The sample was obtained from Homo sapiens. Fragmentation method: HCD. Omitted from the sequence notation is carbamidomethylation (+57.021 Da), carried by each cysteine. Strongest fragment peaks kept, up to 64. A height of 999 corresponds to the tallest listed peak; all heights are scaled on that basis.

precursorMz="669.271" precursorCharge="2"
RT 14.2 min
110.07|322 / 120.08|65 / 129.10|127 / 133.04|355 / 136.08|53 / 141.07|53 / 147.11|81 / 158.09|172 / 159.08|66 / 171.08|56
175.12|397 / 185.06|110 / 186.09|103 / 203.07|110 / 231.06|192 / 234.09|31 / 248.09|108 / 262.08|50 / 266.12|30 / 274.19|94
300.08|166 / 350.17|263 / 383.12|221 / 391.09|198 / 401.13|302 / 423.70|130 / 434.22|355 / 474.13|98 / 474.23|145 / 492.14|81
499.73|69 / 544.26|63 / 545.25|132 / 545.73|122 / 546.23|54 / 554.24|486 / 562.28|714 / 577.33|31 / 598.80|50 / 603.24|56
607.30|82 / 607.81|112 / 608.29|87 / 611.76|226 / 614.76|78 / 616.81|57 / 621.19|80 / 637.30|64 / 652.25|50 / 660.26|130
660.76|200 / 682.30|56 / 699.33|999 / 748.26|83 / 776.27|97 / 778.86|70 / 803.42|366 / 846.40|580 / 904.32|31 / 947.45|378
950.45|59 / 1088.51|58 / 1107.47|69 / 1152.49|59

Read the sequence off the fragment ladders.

A precursor at m/z 669.271 with charge 2+ means a neutral mass of 1336.527 Da.

y series, read from the C-terminus, starting from water plus a proton (19.018):
y1 175.12: +156.10 = R
y2 274.19: +99.07 = V
y3 434.22: +160.03 = C(+57.02)
y4 562.28: +128.06 = Q
y5 699.33: +137.05 = H
y6 846.40: +147.07 = F
y7 947.45: +101.05 = T
Mass difference, last y ion to MH+: 390.08 = an unread stretch

b ladder (N-terminus first), start = proton (1.007):
b2 231.06: +230.05 = maybe D + D
b3 391.09: +160.03 = C(+57.02)
b4 492.14: +101.05 = T
b6 776.27: +284.13 = possibly F + H

Partial sequence: {230.05}CTFHQCVR.

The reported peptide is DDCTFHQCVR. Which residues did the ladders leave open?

230.05 Da is DD, whose residues add up to 230.054.
Total: 1336.529 Da calculated, 1336.527 Da from the precursor.

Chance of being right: 99%
Marked peaks: 175.12 = y1 | 274.19 = y2 | 434.22 = y3 | 562.28 = y4 | 699.33 = y5 | 350.17 = y5++ | 846.40 = y6 | 423.70 = y6++ | 947.45 = y7 | 474.23 = y7++ | 554.24 = y8++ | 611.76 = y9++ | 231.06 = b2 | 391.09 = b3 | 492.14 = b4 | 776.27 = b6 | 158.09 = y1-NH3 | 545.25 = y4-NH3 | 682.30 = y5-NH3 | 545.73 = y8-NH3++ | 603.24 = y9-NH3++ | 474.13 = b4-H2O | 621.19 = b5-H2O | 203.07 = a2 | 660.26 = precursor-H2O++ | 660.76 = precursor-NH3++ | 234.09 = internal CT-CO | 262.08 = internal CT | 266.12 = internal HQ | 110.07 = imm. H | 120.08 = imm. F | 133.04 = imm. C(cam)